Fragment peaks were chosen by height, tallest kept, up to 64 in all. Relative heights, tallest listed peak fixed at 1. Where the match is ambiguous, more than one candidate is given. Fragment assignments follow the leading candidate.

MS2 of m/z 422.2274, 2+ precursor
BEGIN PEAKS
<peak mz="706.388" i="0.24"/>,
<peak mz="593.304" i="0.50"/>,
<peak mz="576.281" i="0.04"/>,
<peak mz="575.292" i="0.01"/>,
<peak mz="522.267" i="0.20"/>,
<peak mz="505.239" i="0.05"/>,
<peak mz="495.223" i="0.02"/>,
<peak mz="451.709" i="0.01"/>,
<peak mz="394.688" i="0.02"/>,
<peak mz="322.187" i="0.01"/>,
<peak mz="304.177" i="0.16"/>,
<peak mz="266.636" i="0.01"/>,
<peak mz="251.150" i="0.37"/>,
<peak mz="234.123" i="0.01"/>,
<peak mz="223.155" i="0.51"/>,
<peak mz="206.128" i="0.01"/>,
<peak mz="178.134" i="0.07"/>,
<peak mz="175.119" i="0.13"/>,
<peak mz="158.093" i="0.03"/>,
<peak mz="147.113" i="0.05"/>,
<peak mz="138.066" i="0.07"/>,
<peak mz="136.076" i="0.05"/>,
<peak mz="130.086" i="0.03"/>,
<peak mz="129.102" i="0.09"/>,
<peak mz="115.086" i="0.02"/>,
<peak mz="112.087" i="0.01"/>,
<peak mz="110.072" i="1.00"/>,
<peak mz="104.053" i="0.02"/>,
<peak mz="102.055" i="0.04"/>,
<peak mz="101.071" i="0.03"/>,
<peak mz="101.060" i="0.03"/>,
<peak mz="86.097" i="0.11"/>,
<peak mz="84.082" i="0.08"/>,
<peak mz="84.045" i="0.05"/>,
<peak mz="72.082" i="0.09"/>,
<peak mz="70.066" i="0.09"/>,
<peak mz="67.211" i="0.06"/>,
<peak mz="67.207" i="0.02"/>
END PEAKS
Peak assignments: 175.12 [y1 +R], 522.27 [y4 +PSY], 593.30 [y5 +A], 706.39 [y6 +L], 251.15 [b2 +HL], 322.19 [b3 +A], 158.09 [y1-NH3], 505.24 [y4-NH3], 575.29 [y5-H2O], 576.28 [y5-NH3], 304.18 [b3-H2O], 223.16 [a2], 70.07 [immonium P], 86.10 [immonium L/I], 110.07 [immonium H], 112.09 [immonium R-NH3], 136.08 [immonium Y]
Ranked matches:
* HLAPSYR (confidence 99%)
Modified residues: none | Precursor mass error: +0.4 ppm | From protein: threonine--tRNA ligase (TGGT1_300260, A0A125YPX4) | Protein's organism: Toxoplasma gondii | Neutral mass: 842.440 Da | Residues the ladder does not order: P4-Y6

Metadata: The sample derives from Toxoplasma gondii GT1. Toxoplasma gondii tachyzoites with the rhoptry kinase RON13 knocked down were compared with parental parasites. RON4 was immunoprecipitated and analysed by mass spectrometry to study the RON complex. The study aims to show how RON13 affects phosphorylation and invasion. RON4 immunoprecipitate run into SDS-PAGE gel, in-gel trypsin digestion, nanoLC (Easy nLC 1000, C18) on Q Exactive Plus Orbitrap. Proteolysis was carried out with trypsin. Data were collected on Q Exactive Plus.